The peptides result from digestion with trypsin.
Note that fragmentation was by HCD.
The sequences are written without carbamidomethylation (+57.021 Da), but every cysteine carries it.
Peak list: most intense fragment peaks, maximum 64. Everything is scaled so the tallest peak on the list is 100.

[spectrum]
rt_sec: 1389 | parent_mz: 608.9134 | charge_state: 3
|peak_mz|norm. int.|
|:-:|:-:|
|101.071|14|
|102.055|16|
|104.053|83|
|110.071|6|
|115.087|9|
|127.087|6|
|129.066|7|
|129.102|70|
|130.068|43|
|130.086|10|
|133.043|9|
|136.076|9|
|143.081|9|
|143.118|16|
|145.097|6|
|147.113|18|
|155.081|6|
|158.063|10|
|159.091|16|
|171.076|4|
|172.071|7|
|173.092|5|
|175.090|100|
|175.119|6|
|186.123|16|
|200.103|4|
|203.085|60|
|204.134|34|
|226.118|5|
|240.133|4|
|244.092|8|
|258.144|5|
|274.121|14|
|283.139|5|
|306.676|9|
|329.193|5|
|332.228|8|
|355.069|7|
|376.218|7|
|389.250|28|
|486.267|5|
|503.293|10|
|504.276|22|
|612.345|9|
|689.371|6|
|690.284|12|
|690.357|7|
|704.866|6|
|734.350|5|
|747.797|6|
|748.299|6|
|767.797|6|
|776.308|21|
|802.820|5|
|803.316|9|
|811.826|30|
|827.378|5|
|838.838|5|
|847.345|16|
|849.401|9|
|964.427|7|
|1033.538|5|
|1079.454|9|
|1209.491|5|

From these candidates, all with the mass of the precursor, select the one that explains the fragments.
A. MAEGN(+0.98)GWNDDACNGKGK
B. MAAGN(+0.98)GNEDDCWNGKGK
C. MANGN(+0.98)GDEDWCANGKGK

B
Matches among the b and y ions: 11 for A, 16 for B and 9 for C.

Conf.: very high, 98%
Fragment annotation: 147.113 y1 +K, 204.134 y2 +G, 332.228 y3 +K, 389.250 y4 +G, 503.293 y5 +N, 689.371 y6 +W, 849.401 y7 +C, 964.427 y8 +D, 1079.454 y9 +D, 690.284 y12^2 +GNE, 747.797 y13^2 +N(+0.98), 776.308 y14^2 +G, 811.826 y15^2 +A, 847.345 y16^2 +A, 203.085 b2 +MA, 274.121 b3 +A, 129.102 y1-18, 130.086 y1-17, 186.123 y2-18, 486.267 y5-17, 767.797 y14-17^2, 802.820 y15-18^2, 803.316 y15-17^2, 838.838 y16-17^2, 175.090 a2, 101.071 AG-28 internal, 115.087 AA-28 internal, 129.066 AG internal, 143.081 AA internal, 172.071 GN internal, 200.103 AAG internal, 244.092 NE internal, 102.055 imm. E, 104.053 imm. M, 133.043 imm. C(cam), 159.091 imm. W, 748.299 y13^2+i